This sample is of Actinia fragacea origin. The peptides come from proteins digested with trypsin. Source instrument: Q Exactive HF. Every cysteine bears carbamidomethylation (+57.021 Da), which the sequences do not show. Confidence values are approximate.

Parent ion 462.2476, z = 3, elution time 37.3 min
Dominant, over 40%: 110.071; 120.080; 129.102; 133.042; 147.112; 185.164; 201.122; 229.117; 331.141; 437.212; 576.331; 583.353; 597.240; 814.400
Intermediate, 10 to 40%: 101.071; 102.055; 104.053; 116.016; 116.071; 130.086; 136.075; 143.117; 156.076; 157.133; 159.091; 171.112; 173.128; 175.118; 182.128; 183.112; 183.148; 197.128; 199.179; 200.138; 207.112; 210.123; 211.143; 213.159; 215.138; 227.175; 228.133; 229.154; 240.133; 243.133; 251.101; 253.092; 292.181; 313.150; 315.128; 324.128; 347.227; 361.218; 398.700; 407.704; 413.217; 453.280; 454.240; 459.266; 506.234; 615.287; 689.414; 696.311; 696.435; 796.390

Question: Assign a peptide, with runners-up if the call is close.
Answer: HDALCVLTQTVK (99%)

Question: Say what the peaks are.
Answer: imm. Q = 101.07, imm. H = 110.07, y1-H2O = 129.10, y1-NH3 = 130.09, imm. C(cam) = 133.04, y1 = 147.11, y2-NH3 = 229.15, b2 = 253.09, b3 = 324.13, y3 = 347.23, b4 = 437.21, y5 = 576.33, b5 = 597.24, y6 = 689.41, b6 = 696.31

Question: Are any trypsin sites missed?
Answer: Missed sites: 0.

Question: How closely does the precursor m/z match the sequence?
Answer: Theoretical m/z 462.2466; mass error +2.1 ppm.

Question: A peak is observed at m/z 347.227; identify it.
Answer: m/z 347.227 is labelled y3, which refers to the last 3 residues (TVK), charge 1+.